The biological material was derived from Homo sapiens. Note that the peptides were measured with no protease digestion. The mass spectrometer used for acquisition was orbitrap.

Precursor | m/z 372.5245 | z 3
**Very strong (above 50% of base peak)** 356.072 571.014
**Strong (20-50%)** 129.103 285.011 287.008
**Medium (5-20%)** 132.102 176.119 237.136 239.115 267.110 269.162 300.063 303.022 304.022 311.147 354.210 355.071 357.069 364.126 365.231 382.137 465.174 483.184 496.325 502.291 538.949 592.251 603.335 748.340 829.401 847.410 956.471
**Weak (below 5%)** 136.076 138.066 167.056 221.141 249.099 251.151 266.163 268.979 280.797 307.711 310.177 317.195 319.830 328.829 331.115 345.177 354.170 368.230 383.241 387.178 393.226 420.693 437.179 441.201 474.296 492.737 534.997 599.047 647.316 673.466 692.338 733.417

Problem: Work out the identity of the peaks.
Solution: 269.162 y(2), 382.137 b(3), 267.110 b(2), 364.126 b(3)-H2O, 502.291 int. HKVH, 239.115 a(2), 829.401 b(7)-H2O, 132.102 y(1), 748.340 b(6), 465.174 b(4)-H2O, 365.231 int. HKV, 483.184 b(4), 496.325 y(4), 847.410 b(7), 317.195 y(5)++, 249.099 b(2)-H2O, 251.151 y(2)-H2O, 492.737 b(8)++, 368.230 y(3)

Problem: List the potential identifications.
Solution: HEDTHKVHL 0.99